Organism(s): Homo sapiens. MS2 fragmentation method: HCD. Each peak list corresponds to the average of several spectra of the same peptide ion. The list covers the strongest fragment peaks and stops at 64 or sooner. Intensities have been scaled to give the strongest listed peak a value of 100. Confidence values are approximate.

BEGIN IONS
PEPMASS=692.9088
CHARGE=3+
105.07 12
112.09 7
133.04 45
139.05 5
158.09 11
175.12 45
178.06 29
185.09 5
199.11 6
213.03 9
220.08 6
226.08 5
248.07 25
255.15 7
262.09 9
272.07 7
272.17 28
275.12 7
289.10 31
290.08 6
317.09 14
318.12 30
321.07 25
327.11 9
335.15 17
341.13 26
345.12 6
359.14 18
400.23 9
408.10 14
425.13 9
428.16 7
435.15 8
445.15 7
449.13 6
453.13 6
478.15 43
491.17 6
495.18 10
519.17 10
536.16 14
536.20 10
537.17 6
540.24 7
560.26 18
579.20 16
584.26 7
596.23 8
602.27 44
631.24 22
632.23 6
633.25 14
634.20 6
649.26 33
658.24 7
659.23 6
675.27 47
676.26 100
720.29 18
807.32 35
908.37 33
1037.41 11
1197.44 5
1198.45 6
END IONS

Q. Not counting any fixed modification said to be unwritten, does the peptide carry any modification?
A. Yes. To report: carbamidomethylation on C2, carbamidomethylation on C3, carbamidomethylation on C7, carbamidomethylation on C8, carbamidomethylation on C12 and carbamidomethylation on C13.

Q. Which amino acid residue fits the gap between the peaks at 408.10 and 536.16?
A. The step is 128.06; glutamine (Q) has residue mass 128.06 and matches it.

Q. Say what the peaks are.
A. 175.12 y1 | 272.17 y2 | 400.23 y3 | 560.26 y4 | 720.29 y5 | 807.32 y6 | 908.37 y7 | 1037.41 y8 | 1197.44 y9 | 248.07 b2 | 408.10 b3 | 536.16 b4 | 158.09 y1-NH3 | 255.15 y2-NH3 | 220.08 a2 | 327.11 int(PSC[+57.0215]-H2O) | 345.12 int(PSC[+57.0215]) | 449.13 int(C[+57.0215]C[+57.0215]Q) | 478.15 int(C[+57.0215]ETS) | 634.20 int(PSC[+57.0215]C[+57.0215]E) | 112.09 R-NH3 immonium | 133.04 C(cam) immonium | 1198.45 y9 isotope

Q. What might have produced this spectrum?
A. SC[+57.0215]C[+57.0215]QPSC[+57.0215]C[+57.0215]ETSC[+57.0215]C[+57.0215]QPR
Conf.: almost certain

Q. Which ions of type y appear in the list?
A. y1, y2, y3, y4, y5, y6, y7, y8 and y9.